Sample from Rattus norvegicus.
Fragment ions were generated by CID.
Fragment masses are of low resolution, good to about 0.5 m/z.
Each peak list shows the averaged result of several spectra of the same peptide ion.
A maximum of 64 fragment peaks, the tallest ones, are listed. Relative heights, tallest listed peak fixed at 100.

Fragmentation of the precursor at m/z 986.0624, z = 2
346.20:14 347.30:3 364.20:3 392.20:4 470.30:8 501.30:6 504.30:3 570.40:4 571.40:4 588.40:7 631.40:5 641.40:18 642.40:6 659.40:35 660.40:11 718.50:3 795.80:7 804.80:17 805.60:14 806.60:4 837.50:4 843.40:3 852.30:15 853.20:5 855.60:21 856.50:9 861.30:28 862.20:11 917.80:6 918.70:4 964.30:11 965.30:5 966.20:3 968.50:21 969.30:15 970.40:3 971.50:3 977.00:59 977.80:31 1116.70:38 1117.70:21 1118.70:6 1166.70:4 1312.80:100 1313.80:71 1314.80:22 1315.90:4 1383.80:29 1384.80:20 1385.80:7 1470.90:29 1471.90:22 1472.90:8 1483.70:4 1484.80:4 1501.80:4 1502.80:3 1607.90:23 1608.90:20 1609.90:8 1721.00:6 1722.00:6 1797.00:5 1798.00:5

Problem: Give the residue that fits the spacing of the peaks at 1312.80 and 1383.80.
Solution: The gap comes to 71.00. The residue that fits is alanine (A), residue mass 71.04.

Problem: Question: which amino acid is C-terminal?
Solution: Arginine (R).

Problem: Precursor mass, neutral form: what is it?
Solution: 1970.110 Da, found by subtracting 1.00728 from the m/z and multiplying the difference by 2.

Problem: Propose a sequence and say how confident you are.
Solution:
#1 HLLHSAPVPTLSFTPVVR: confident

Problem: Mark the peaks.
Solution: 346.20 is b3-H2O, 364.20 is b3, 470.30 is y4, 501.30 is b4, 570.40 is b5-H2O, 571.40 is y5, 588.40 is b5, 631.40 is a6, 641.40 is b6-H2O, 659.40 is b6, 660.40 is b6 M+1, 718.50 is y6, 804.80 is y15²⁺, 837.50 is b8-H2O, 852.30 is y16-H2O²⁺, 855.60 is b8, 856.50 is b8 M+1, 861.30 is y16²⁺, 917.80 is y17²⁺, 977.00 is precursor-H2O²⁺, 1116.70 is y10, 1117.70 is y10 M+1, 1166.70 is b11, 1312.80 is y12, 1313.80 is y12 M+1, 1383.80 is y13, 1384.80 is y13 M+1, 1470.90 is y14, 1471.90 is y14 M+1, 1483.70 is b14-H2O, 1484.80 is b14-H2O M+1, 1501.80 is b14, 1502.80 is b14 M+1, 1607.90 is y15, 1608.90 is y15 M+1, 1721.00 is y16, 1722.00 is y16 M+1, 1797.00 is b17, 1798.00 is b17 M+1

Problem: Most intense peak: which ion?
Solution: The ion y12 gives the peak at m/z 1312.80; it corresponds to the last 12 residues (PVPTLSFTPVVR), charge 1+.

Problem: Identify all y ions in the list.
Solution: y4, y5, y6, y10, y12, y13, y14, y15, y16 and y17.

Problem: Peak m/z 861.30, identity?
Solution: At m/z 861.30: y16²⁺, corresponding to the last 16 residues (LHSAPVPTLSFTPVVR), charge 2+.